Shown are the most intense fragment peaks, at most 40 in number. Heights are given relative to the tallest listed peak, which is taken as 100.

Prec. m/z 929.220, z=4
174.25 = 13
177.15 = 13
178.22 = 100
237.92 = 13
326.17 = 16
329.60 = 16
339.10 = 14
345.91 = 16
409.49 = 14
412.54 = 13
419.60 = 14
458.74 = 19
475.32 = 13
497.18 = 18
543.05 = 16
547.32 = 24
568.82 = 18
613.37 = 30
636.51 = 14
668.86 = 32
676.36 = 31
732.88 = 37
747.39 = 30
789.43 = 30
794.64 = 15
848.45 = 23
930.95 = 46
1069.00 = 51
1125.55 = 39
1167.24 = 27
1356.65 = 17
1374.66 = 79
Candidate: LTELRPPTDLEAQLFEN(+0.98)GWKPGDAWTAETTLGR (0.85)
Modified residues: deamidation on N17 | Formula: C166H253N43O54 | Calculated mass: 3712.8373 Da | Explained intensity: 62% | Bond coverage: 12 of 32 | Species: Mycolicibacterium smegmatis | Precursor neutral mass: 3712.851 Da | Order not shown by the fragments: L1-T2, E3-R5, P6-L10, E11-A12, F15-E16, N17-K20, P21-W25, T29-R33
Annotated peaks: 326.17 (b3-H2O); 547.32 (y5); 568.82 (b10++); 613.37 (b5); 668.86 (b12++); 676.36 (y6); 732.88 (b13++); 747.39 (y7); 789.43 (b14++); 848.45 (y8); 930.95 (y17++); 1069.00 (y19++); 1125.55 (y20++); 1167.24 (y31+++); 1356.65 (y13-H2O); 1374.66 (y13)

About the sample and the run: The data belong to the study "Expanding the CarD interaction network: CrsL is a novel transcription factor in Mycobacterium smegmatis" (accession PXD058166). Derived from Mycolicibacterium smegmatis. The sample: material: cells; genotype: CarD-FLAG; treatment: anhydrotetracycline induction; dose: 1 ng/mL anhydrotetracycline; time: exponential phase (6 h); medium: Middlebrook 7H9 with 0.2% glycerol and 0.05% Tween 80; extract: anti-FLAG immunoprecipitation eluate. Protease for the digest: trypsin. Acquisition: HCD on Orbitrap Fusion Lumos.